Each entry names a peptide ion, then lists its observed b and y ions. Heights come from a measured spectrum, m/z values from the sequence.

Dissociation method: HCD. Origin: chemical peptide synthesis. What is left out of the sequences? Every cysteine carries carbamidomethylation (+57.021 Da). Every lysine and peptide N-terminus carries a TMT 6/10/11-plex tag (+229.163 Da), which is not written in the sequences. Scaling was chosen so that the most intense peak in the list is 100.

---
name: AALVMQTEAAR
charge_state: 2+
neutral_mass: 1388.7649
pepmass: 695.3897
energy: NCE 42
Mz: [175.119, 246.156, 301.207, 317.193, 372.244, 446.236, 485.328, 547.283, 584.397, 675.342, 715.437, 806.383, 843.496, 905.451, 944.544, 1018.535, 1073.586, 1089.572, 1144.623]
rel: [87, 11, 65, 46, 84, 8, 98, 8, 100, 7, 36, 13, 12, 11, 3, 8, 3, 11, 1]
ann: ["y1", "y2", "b1", "y3", "b2", "y4", "b3", "y5", "b4", "y6", "b5", "y7", "b6", "y8", "b7", "y9", "b8", "y10", "b9"]

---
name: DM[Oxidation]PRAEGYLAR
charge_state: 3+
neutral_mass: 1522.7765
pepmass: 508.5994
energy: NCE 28
Mz: [175.119, 246.156, 345.197, 359.240, 373.197, 408.715, 492.233, 501.747, 516.783, 522.303, 579.325, 583.279, 590.301, 639.821, 675.340, 708.367, 779.405]
rel: [72, 7, 100, 8, 9, 3, 29, 4, 33, 9, 38, 24, 72, 27, 37, 12, 15]
ann: ["y1", "y2", "b1", "y3", "b4++", "b5++", "b2", "b7++", "y9++", "y4", "y5", "b8++", "y10++", "b9++", "b10++", "y6", "y7"]

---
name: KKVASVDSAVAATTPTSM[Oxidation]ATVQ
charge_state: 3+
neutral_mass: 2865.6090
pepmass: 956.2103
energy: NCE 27
Mz: [147.076, 246.145, 347.193, 418.230, 557.899, 565.265, 650.950, 652.297, 708.463, 751.979, 787.498, 837.032, 850.398, 872.550, 908.069, 951.445, 958.593, 1009.117, 1108.167, 1151.683, 1225.201, 1260.719, 1311.243, 1360.777, 1415.919]
rel: [27, 23, 5, 6, 2, 3, 2, 3, 19, 4, 13, 40, 22, 44, 53, 4, 56, 100, 20, 12, 8, 9, 10, 2, 2]
ann: ["y1", "y2", "y3", "y4", "b4++", "y5", "b6++", "y6", "b7++", "b8++", "b9++", "b10++", "y8", "b11++", "b12++", "y9", "b13++", "b14++", "b16++", "b17++", "b18++", "b19++", "b20++", "b21++", "b7"]

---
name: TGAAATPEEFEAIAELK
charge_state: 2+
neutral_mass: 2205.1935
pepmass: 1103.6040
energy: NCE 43
Mz: [331.218, 376.276, 388.239, 459.276, 489.360, 530.314, 601.351, 618.402, 689.440, 702.398, 802.524, 873.561, 928.494, 1002.603, 1057.536, 1149.672, 1204.605, 1278.714, 1333.647, 1404.684, 1504.810, 1517.769, 1588.806]
rel: [25, 53, 37, 83, 41, 100, 83, 19, 29, 58, 9, 8, 6, 2, 12, 3, 3, 1, 6, 4, 4, 1, 1]
ann: ["b1", "y1", "b2", "b3", "y2", "b4", "b5", "y3", "y4", "b6", "y5", "y6", "b8", "y7", "b9", "y8", "b10", "y9", "b11", "b12", "y11", "b13", "b14"]

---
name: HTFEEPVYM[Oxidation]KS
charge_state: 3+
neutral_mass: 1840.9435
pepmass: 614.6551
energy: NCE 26
Mz: [305.675, 308.176, 367.229, 372.698, 387.207, 437.219, 463.308, 468.277, 485.267, 485.745, 535.279, 610.343, 614.310, 615.345, 616.811, 690.329, 744.388, 773.406, 872.475, 873.430, 969.528, 1069.552, 1098.570, 1232.615]
rel: [2, 3, 4, 17, 23, 34, 31, 8, 51, 100, 22, 34, 30, 18, 6, 2, 21, 78, 13, 90, 18, 32, 1, 2]
ann: ["y3++", "b3++", "b1", "b4++", "y4++", "b5++", "y2", "b2", "y6++", "b6++", "b7++", "y3", "y8++", "b3", "b8++", "b9++", "b4", "y4", "y5", "b5", "y6", "b7", "y7", "b8"]

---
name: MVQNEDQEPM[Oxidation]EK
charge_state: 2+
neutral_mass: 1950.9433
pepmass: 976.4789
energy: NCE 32
Mz: [361.211, 376.276, 460.279, 505.318, 588.338, 652.354, 702.381, 749.406, 831.423, 878.449, 946.450, 1006.508, 1074.509, 1121.535, 1203.551, 1300.604, 1364.620, 1492.679, 1576.682]
rel: [53, 56, 52, 18, 40, 5, 20, 60, 27, 9, 88, 22, 31, 11, 100, 20, 9, 11, 5]
ann: ["b1", "y1", "b2", "y2", "b3", "y3", "b4", "y4", "b5", "y5", "b6", "y6", "b7", "y7", "b8", "b9", "y9", "y10", "b11"]

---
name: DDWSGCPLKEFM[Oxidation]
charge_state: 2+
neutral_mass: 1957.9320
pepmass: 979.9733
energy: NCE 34
Mz: [166.053, 313.122, 345.197, 460.224, 646.303, 733.335, 759.395, 790.357, 799.422, 823.916, 897.450, 950.388, 1009.559, 1047.440, 1160.524, 1313.643, 1499.722]
rel: [4, 2, 39, 100, 18, 16, 45, 11, 3, 61, 24, 33, 7, 3, 10, 2, 2]
ann: ["y1", "y2", "b1", "b2", "b3", "b4", "b9++", "b5", "y4", "b10++", "b11++", "b6", "y6", "b7", "b8", "y9", "y10"]

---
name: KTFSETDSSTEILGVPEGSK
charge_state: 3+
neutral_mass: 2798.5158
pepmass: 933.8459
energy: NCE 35
Mz: [373.716, 376.276, 418.276, 461.792, 463.308, 520.329, 526.313, 576.837, 587.428, 634.350, 649.372, 677.866, 721.382, 746.425, 771.906, 835.544, 836.428, 845.493, 892.970, 902.514, 922.576, 949.512, 978.022, 1015.599, 1051.619, 1128.683, 1152.667, 1257.725, 1267.693, 1354.725, 1441.757, 1671.848]
rel: [10, 9, 1, 2, 4, 23, 4, 2, 3, 24, 10, 9, 13, 100, 16, 2, 82, 6, 28, 23, 1, 6, 9, 10, 3, 2, 1, 1, 4, 2, 2, 3]
ann: ["y5++", "y1", "b3++", "b4++", "y2", "y3", "b5++", "b6++", "b1", "b7++", "y4", "b8++", "b9++", "y5", "b10++", "b3", "b11++", "y6", "b12++", "y7", "b4", "b13++", "b14++", "y8", "b5", "y9", "b6", "y10", "b7", "b8", "b9", "b11"]

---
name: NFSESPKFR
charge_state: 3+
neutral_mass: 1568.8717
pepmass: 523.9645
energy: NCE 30
Mz: [175.119, 432.269, 624.853, 698.387]
rel: [40, 100, 20, 20]
ann: ["y1", "y5++", "b7++", "b8++"]

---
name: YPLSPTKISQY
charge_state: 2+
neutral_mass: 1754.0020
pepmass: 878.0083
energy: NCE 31
Mz: [393.234, 490.286, 533.311, 576.827, 603.370, 623.384, 679.926, 681.895, 690.402, 723.442, 787.471, 867.514, 888.503, 968.561, 1065.614, 1152.646, 1265.730, 1358.845, 1362.783]
rel: [96, 5, 3, 2, 14, 23, 25, 12, 20, 18, 26, 8, 3, 3, 41, 24, 6, 1, 100]
ann: ["b1", "b2", "y7++", "y8++", "b3", "b7++", "b8++", "y10++", "b4", "b9++", "b10++", "y5", "b6", "y6", "y7", "y8", "y9", "b8", "y10"]

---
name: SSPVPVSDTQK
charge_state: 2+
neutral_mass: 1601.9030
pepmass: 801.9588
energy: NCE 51
Mz: [317.202, 376.276, 404.234, 501.287, 502.285, 504.334, 600.355, 605.382, 697.408, 720.409, 807.441, 906.509, 998.536, 1003.562]
rel: [88, 18, 100, 10, 1, 10, 27, 18, 1, 3, 9, 2, 1, 4]
ann: ["b1", "y1", "b2", "b3", "y7++", "y2", "b4", "y3", "b5", "y4", "y5", "y6", "b8", "y7"]

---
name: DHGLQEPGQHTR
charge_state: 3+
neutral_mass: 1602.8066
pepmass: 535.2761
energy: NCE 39
Mz: [175.119, 241.632, 270.142, 276.167, 326.684, 345.197, 348.183, 390.714, 413.226, 455.235, 482.256, 539.278, 541.284, 598.306, 652.362, 695.358, 780.420, 824.401, 909.463, 952.460]
rel: [10, 38, 48, 8, 18, 16, 20, 26, 12, 5, 18, 65, 9, 24, 40, 100, 10, 11, 7, 7]
ann: ["y1", "b2++", "b3++", "y2", "b4++", "b1", "y6++", "b5++", "y3", "b6++", "b2", "b3", "y4", "y5", "b4", "y6", "b5", "y7", "b6", "y8"]

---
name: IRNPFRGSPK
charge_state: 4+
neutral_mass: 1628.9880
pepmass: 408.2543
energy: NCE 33
Mz: [237.168, 250.181, 280.684, 307.203, 338.545, 339.873, 343.254, 355.729, 357.552, 376.276, 386.563, 387.245, 418.914, 429.263, 429.921, 460.779, 473.328, 499.355, 509.306, 535.825, 560.361, 566.327, 617.382, 627.867]
rel: [62, 50, 2, 38, 13, 21, 15, 4, 22, 83, 11, 6, 4, 16, 3, 20, 85, 4, 100, 2, 5, 28, 10, 3]
ann: ["y2++", "b2++", "y3++", "b3++", "b6+++", "y7+++", "b1", "b4++", "b7+++", "y1", "b8+++", "y5++", "b9+++", "b5++", "y9+++", "y6++", "y2", "b2", "y7++", "b7++", "y3", "y8++", "y4", "b9++"]